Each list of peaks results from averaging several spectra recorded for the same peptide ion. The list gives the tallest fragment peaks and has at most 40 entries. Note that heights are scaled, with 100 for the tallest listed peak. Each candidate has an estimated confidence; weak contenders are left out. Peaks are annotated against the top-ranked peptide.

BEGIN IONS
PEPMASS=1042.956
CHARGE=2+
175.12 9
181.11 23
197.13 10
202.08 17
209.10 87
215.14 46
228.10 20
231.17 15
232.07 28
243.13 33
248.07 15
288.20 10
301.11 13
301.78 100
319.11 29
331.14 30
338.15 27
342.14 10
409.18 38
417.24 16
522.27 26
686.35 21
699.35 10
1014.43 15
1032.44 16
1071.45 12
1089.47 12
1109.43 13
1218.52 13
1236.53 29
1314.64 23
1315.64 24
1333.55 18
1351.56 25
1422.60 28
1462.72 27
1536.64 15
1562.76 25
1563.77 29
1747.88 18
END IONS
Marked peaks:
mz,ion
231.17,y2
243.13,b2
699.35,b6
1032.44,b9
1089.47,b10
1236.53,b11
1351.56,b12
1422.60,b13
1536.64,b14
1014.43,b9-H2O
1071.45,b10-H2O
1218.52,b11-H2O
1333.55,b12-H2O
215.14,a2
301.11,internal-DAN
319.11,internal-SC[Carbamidomethyl]A
331.14,internal-C[Carbamidomethyl]AV
Sequences that fit: {"EIGYVHSDMGFDANSC[Carbamidomethyl]AVL": "99%"}
Molecular formula: C89H133N23O31S2; Matched intensity: 37%; Cleavages seen: 9 of 18; Taxon: Escherichia coli; Residues the ladder does not order: E1-I2, G3-H6, S7-M9, S15-A17, V18-L19

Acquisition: Sample origin: Escherichia coli. Fragment ions were generated by HCD.